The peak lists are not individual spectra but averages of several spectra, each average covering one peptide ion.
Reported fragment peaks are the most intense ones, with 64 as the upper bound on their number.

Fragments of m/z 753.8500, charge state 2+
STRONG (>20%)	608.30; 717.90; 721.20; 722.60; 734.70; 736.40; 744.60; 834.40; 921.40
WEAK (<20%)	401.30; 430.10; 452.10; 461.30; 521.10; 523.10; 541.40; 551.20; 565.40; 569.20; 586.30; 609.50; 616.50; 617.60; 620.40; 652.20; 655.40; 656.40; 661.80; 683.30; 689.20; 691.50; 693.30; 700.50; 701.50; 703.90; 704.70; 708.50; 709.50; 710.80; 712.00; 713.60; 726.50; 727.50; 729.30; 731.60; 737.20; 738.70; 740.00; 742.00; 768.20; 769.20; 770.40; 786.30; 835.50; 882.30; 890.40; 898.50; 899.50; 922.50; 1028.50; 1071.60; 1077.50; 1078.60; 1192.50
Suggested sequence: ANEDGVSILM(+15.99)C(+57.02)GPK (confidence 0.99)
Modified residues: oxidation on M10 and carbamidomethylation on C11; Intensity explained: 48%; Cleavages seen: 6 of 13; Protein: ATP-dependent RNA helicase mak5 (mak5, O74393); Protein positions: 483-496; Protein's organism: Schizosaccharomyces pombe
What each peak is:
ion	m/z
b4	430.10
y4 or y8 2+	461.30
b6-NH3	569.20
b6	586.30
y5	608.30
y6	721.20
parent-H2O 2+	744.60
b8-H2O	768.20
b8	786.30
y7	834.40
y7 13C	835.50
b9	899.50
y8	921.40
y8 13C	922.50
b10-H2O	1028.50
y10	1077.50
y10 13C	1078.60
y11	1192.50

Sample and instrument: The sample under study is from Schizosaccharomyces pombe. Fragment ions were generated by CID. Low-resolution MS/MS; allow 0.5 m/z on fragment masses.